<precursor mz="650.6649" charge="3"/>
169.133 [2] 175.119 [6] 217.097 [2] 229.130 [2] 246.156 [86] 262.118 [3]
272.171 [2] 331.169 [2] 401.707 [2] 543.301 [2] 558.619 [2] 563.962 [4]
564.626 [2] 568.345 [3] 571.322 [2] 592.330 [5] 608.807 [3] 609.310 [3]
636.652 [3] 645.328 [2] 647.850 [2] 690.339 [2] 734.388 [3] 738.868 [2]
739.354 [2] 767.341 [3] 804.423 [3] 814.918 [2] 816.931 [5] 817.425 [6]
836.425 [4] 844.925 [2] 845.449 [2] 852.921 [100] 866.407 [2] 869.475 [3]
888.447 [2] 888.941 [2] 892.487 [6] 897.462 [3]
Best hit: FNPVTGEVPPRYPLDAR, carrying a sodium ion in place of a proton (+21.982 Da) at an undetermined site
Conf.: highly likely, 90%
Neutral mass: 1948.973 Da
Marked peaks: {"y1": 175.119, "y2-NH3": 229.130, "y2": 246.156, "b2": 262.118, "y5": 571.322, "y10^2": 592.330, "b11^2": 608.807, "b11^2 iso1": 609.310, "b12^2": 690.339, "y6": 734.388, "b13^2": 738.868, "b7": 767.341, "y15-NH3^2": 836.425, "y15^2": 844.925, "b15^2": 852.921, "b8": 866.407, "b16^2": 888.447, "b16^2 iso1": 888.941}

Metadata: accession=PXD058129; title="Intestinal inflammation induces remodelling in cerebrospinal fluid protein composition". Species sampled: Mus musculus. CSF (20 µL) enriched with PreOmics ENRICH-iST kit, trypsin digestion, desalting; EASY-nLC 1000 C18 column, 100 min gradient, Q Exactive data-dependent acquisition, label-free. Sample details: material: cerebrospinal fluid; extract: ENRICH-iST bead enrichment. Cleaved with trypsin. Instrument: Q Exactive.